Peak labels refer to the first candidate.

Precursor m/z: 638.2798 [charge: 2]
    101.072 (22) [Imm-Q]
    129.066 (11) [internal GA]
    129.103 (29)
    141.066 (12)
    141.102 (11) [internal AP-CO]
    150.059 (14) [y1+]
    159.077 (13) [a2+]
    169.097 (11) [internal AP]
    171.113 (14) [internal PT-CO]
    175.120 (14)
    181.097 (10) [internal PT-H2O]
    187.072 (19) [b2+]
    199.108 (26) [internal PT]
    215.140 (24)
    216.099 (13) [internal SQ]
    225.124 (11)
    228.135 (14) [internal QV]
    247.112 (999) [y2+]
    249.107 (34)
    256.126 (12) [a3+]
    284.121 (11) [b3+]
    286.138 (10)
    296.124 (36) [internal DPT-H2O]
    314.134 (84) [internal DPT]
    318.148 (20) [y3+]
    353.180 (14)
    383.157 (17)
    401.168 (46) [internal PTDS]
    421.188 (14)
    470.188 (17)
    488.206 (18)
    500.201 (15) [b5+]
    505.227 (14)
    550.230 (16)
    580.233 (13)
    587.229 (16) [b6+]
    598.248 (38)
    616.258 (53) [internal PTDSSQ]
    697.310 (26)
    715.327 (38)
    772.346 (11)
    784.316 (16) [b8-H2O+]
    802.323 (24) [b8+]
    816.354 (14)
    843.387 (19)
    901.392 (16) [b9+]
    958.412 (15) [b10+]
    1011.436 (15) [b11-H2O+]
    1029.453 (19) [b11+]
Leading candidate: ADPTDSSQVGAPM
Confidence in the match: confident
Formula: C51H82N14O22S
Theoretical neutral mass: 1274.5449 Da
Precursor mass error: +0.1 ppm
Bonds covered: 9 of 12
From protein: Pyruvate carboxylase (SMACR_05967, A0A8S8ZUM7)
Species: Sordaria macrospora
Specificity: one end was not made by the enzyme

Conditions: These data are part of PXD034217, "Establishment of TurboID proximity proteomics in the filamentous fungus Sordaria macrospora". Source species: Sordaria macrospora. The peptides result from digestion with trypsin. Analysis was carried out on Q Exactive HF. Fragment m/z values are singly charged equivalents where a charge could be assigned, and as recorded otherwise.